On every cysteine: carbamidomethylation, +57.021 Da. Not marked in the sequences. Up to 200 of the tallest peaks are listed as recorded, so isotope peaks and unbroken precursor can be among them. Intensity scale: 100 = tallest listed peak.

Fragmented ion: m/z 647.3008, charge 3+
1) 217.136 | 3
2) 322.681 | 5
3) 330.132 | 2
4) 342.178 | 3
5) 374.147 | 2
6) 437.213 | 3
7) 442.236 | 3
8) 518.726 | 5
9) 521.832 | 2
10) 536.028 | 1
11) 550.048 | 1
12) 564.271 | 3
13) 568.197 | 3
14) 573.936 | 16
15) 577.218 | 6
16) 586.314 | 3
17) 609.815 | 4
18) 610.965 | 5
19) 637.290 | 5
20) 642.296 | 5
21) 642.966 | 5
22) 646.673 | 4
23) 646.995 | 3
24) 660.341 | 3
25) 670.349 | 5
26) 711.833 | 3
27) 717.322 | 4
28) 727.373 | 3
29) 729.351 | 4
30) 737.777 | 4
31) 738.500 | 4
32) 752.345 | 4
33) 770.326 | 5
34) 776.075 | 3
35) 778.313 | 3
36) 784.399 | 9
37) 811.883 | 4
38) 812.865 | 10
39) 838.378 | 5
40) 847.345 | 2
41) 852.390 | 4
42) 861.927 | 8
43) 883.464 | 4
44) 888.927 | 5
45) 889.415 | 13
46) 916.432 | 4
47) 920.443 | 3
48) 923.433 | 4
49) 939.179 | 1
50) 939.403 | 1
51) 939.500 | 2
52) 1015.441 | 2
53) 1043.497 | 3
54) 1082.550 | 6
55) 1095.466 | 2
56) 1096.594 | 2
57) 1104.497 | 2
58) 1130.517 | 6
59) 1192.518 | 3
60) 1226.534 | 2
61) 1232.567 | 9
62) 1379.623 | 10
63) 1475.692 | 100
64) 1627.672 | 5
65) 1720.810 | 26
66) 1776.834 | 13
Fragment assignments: 670.349 y5, 784.399 y6, 883.464 y7, 442.236 y7^2+, 1043.497 y8, 1130.517 y9, 1475.692 y12, 811.883 y13^2+, 1776.834 y15, 888.927 y15^2+, 729.351 y12-H2O^2+, 342.178 int PFP, 374.147 int CVN
Possible sequences:
1. YGPFPFTSCVNKEEHK - 0.99
Modifications: only the fixed ones
Chemical formula: C88H126N22O26S
Theoretical neutral mass: 1938.8934 Da
Matched intensity: 39%
Bonds covered: 8 of 15
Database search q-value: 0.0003
Source protein: Spermatogenesis associated 31 subfamily D, member 1C (Spata31d1c, E9QAF1)
Location: 743-758
Measured neutral mass: 1938.881 Da

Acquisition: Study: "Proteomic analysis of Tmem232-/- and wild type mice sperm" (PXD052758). Sample from Mus musculus. Sample conditions: material: sperm from caudal epididymis; time: 8 weeks old; multiplexed genotypes: Tmem232 knockout and wild type. Peptides were generated by digestion with trypsin. The instrument used was timsTOF Pro. Note that fragments of known charge are reported as if singly charged.